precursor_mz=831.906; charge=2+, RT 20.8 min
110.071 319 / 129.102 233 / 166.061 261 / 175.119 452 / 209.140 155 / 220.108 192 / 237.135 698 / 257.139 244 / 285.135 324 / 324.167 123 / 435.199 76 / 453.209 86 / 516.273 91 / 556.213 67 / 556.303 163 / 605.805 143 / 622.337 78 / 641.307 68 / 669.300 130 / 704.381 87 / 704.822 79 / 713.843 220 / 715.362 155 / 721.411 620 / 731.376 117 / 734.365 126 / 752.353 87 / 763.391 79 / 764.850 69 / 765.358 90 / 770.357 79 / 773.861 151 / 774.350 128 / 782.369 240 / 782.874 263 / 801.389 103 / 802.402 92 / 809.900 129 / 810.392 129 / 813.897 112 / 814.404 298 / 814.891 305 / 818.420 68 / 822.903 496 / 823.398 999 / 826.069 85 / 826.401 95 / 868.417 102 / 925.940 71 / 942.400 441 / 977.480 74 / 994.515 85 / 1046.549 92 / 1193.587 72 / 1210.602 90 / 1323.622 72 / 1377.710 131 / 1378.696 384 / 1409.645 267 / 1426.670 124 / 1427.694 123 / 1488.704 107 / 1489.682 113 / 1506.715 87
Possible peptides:
#1 VHSECLTGDVFGSRR: 99%
PTMs: none
Elemental formula: C69H111N23O23S
Share of listed intensity explained: 58%
Protein match: Riboflavin biosynthesis protein RibBA (ribBA, B2UNE8)
Residues: 257-271
Precursor neutral mass: 1661.797 Da
What each peak is:
mz,ion
823.40,precursor-NH3²⁺
237.14,b2
721.41,y6
822.90,precursor-H2O²⁺
175.12,y1
942.40,b9
110.07,imm(H)
1409.65,y13-NH3
782.87,y14²⁺ M+1
782.37,y14²⁺
713.84,y13²⁺
209.14,a2
773.86,y14-NH3²⁺
605.81,y11²⁺
669.30,b6
1426.67,y13
324.17,b3
1488.70,b14
1210.60,y11
704.38,y6-NH3
453.21,b4
994.52,y9
770.36,b7
622.34,y5
435.20,b4-H2O
977.48,y9-NH3
1193.59,y11-NH3
641.31,a6
818.42,y7-H2O
556.21,b5

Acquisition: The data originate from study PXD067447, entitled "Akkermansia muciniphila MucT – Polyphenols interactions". The sample comes from Akkermansia muciniphila ATCC BAA-835. Sample conditions: strain: MucT (ATCC BAA-835); material: cells; medium: basal medium; treatment: vehicle control; time: 21 h. The proteins were cleaved with trypsin. Mass spectrometer Orbitrap Exploris 480, fragmentation HCD.